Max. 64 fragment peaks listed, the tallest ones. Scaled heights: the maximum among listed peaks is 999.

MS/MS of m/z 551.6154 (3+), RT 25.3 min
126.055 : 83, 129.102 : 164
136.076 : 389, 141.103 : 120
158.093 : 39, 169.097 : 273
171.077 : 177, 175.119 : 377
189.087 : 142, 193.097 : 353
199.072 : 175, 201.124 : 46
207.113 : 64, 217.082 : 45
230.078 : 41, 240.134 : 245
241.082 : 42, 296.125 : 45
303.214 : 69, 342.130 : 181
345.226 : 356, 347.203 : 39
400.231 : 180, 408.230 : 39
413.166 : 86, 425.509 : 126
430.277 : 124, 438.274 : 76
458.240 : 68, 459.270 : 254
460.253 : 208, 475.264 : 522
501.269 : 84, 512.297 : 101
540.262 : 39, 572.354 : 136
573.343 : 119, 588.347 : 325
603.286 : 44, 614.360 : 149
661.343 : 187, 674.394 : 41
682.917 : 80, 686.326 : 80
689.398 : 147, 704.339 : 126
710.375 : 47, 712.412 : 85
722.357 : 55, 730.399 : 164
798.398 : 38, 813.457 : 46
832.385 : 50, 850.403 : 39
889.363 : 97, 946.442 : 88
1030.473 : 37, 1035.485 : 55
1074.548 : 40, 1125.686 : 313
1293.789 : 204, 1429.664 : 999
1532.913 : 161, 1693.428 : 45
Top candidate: ESPLHGTQNTINK(cm)R
Match confidence: 0.55
Explained peaks: 175.119 y1, 475.264 y3, 588.347 y4, 689.398 y5, 217.082 b2, 722.357 b7, 850.403 b8, 158.093 y1-NH3, 458.240 y3-NH3, 710.375 y12-NH3(2+), 199.072 b2-H2O, 296.125 b3-H2O, 603.286 b6-H2O, 704.339 b7-H2O, 832.385 b8-H2O, 946.442 b9-H2O, 189.087 a2

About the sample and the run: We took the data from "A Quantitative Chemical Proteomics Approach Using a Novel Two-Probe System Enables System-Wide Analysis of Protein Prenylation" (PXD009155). Species in the dataset: Homo sapiens and Mus musculus. The sample was digested using trypsin. Data were collected on Q Exactive.